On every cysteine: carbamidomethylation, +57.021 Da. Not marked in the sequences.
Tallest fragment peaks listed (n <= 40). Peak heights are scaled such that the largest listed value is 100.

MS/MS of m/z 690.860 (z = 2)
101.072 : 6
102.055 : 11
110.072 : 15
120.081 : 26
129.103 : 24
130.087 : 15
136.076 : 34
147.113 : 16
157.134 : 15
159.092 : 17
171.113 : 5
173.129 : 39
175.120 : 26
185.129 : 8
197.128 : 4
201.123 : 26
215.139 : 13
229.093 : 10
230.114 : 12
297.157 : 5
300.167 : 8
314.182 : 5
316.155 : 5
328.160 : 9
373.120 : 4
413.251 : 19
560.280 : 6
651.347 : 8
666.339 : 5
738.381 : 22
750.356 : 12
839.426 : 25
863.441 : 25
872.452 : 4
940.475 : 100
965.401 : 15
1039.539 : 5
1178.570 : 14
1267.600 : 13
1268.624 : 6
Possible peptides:
1. LGGGGVTTSSEIFR (confidence 99%)
Molecular formula: C59H97N17O21
Theoretical neutral mass: 1379.7045 Da
Explained intensity: 37%
Backbone bonds with an ion: 7 of 13
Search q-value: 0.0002
Observed mass: 1379.705 Da
Residues whose order the peaks leave open: L1-G2, S10-F13
Peak annotations: 102.055 [immonium E] | 120.081 [immonium F] | 171.113 [b2] | 175.120 [y1] | 229.093 [int. GGGG] | 651.347 [y5] | 738.381 [y6] | 839.426 [y7] | 940.475 [y8] | 1039.539 [y9]

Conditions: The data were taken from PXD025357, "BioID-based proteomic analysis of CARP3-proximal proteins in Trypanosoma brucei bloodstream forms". Source species: Trypanosoma brucei. Recorded for this sample: material: cells; time: bloodstream form. Protein digestion was performed with trypsin. Which instrument? Q Exactive. Fragment peaks have been charge-reduced to 1+ wherever their charge could be determined.